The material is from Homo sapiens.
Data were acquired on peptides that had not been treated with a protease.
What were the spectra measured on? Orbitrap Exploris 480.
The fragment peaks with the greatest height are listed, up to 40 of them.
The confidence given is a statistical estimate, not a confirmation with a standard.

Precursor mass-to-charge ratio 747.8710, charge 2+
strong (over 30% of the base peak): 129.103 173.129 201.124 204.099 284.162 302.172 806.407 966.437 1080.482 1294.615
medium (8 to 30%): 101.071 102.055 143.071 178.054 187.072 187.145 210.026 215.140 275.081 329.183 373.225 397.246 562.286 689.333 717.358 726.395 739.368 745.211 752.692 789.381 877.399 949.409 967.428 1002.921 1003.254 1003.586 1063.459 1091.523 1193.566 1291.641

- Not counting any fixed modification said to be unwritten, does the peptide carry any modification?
  Yes, it has carbamidomethylation on C6.

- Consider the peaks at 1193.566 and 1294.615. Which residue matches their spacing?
  Delta = 101.049; match: threonine (T) (residue mass 101.048).

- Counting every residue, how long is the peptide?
  Number of residues: 13.

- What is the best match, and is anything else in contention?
  TVTINC(cam)PFKTENA - 99%

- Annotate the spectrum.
  immonium E = 102.055 | a(2) = 173.129 | y(2)-NH3 = 187.072 | int(TI-CO) = 187.145 | b(2) = 201.124 | y(2) = 204.099 | int(TI) = 215.140 | int(NC(cam)) = 275.081 | b(3)-H2O = 284.162 | b(3) = 302.172 | int(TIN) = 329.183 | int(PFK) = 373.225 | b(4)-H2O = 397.246 | y(5) = 562.286 | b(6) = 689.333 | int(PFKTEN) = 717.358 | y(7)-NH3 = 789.381 | y(7) = 806.407 | y(8)-NH3 = 949.409 | y(8) = 966.437 | y(9)-NH3 = 1063.459 | y(9) = 1080.482 | y(10) = 1193.566 | b(11) = 1291.641 | y(11) = 1294.615